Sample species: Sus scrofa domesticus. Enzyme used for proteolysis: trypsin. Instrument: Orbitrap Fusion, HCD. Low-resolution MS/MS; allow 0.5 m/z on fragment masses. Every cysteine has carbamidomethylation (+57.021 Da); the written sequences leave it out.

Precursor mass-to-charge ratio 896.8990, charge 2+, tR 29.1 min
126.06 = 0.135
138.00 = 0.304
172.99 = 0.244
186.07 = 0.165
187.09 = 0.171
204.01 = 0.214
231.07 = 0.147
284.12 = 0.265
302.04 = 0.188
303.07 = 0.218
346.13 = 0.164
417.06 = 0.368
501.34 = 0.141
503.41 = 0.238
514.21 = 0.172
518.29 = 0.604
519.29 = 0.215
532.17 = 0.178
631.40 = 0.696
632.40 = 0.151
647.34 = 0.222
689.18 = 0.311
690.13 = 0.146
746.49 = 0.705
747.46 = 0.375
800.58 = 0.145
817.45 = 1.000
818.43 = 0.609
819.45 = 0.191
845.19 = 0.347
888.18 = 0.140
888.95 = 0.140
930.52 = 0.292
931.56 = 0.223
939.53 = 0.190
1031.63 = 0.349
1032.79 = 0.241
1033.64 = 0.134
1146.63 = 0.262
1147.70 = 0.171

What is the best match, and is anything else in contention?
1) DGEDDDDTIADITNRK (99%)

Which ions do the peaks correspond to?
817.45: y(7) | 746.49: y(6) or y(13) 2+ | 631.40: y(5) | 818.43: y(7) iso1 | 518.29: y(4) | 417.06: b(4) | 1031.63: y(9) | 845.19: b(8)-H2O | 689.18: y(12) 2+ | 930.52: y(8) | 284.12: b(3)-H2O | 1146.63: y(10) | 172.99: b(2) | 1032.79: y(9) iso1 | 931.56: y(8) iso1 | 647.34: b(6) | 303.07: y(2) | 519.29: y(4) iso1 | 302.04: b(3) | 532.17: b(5) | 514.21: b(5)-H2O | 1147.70: y(10) iso1 | 632.40: y(5) iso1 | 501.34: y(4)-NH3 | 888.18: precursor-H2O 2+

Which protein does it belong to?
Scinderin (A0A8D0N471), residues 32 to 47 (shared; other genes: 1).

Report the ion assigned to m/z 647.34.
The peak at m/z 647.34 belongs to b(6), i.e. the first 6 residues (DGEDDD), charge 1+.

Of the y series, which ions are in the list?
y2, y4, y5, y7, y8, y9, y10 and y12.